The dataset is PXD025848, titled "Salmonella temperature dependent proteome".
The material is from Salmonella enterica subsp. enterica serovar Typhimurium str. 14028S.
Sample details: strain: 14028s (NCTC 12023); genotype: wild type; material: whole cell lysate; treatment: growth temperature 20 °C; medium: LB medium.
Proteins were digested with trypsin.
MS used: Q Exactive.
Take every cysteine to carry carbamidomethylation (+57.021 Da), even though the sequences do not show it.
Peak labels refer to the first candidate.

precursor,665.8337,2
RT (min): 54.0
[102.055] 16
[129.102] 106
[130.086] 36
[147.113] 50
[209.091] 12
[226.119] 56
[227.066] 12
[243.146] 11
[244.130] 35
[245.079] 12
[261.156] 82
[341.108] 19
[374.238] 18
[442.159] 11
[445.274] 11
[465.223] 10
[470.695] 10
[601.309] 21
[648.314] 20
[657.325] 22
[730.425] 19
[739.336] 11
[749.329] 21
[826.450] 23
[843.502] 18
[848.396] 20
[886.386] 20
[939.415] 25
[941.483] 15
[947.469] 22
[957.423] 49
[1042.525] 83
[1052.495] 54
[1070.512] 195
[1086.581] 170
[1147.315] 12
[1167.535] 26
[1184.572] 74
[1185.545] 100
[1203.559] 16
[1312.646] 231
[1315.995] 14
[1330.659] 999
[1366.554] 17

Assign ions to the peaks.
147.113 [y1 +K], 261.156 [y2 +N], 374.238 [y3 +L], 445.274 [y4 +A], 730.425 [y6 +RE], 843.502 [y7 +L], 1086.581 [y9 +NE], 601.309 [y10(2+) +D], 245.079 [b2 +ED], 886.386 [b7], 957.423 [b8 +A], 1070.512 [b9 +L], 1184.572 [b10 +N], 129.102 [y1-H2O], 130.086 [y1-NH3], 243.146 [y2-H2O], 244.130 [y2-NH3], 227.066 [b2-H2O], 341.108 [b3-H2O], 739.336 [b6-H2O], 939.415 [b8-H2O], 470.695 [b8-NH3(2+)], 1052.495 [b9-H2O], 1167.535 [b10-NH3], 102.055 [a1], 657.325 [prec-NH3(2+)], 1330.659 [prec]

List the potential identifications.
EDNELREALNK 99%

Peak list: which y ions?
y1, y2, y3, y4, y6, y7, y9 and y10.

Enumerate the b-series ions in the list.
b2, b7, b8, b9 and b10.

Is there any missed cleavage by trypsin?
The enzyme failed to cut after R6, giving a count of 1.

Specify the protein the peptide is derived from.
Histidine-binding periplasmic protein (hisJ, P02910, Salmonella typhimurium), residues 224 to 234; it is shared, with other genes numbering 3.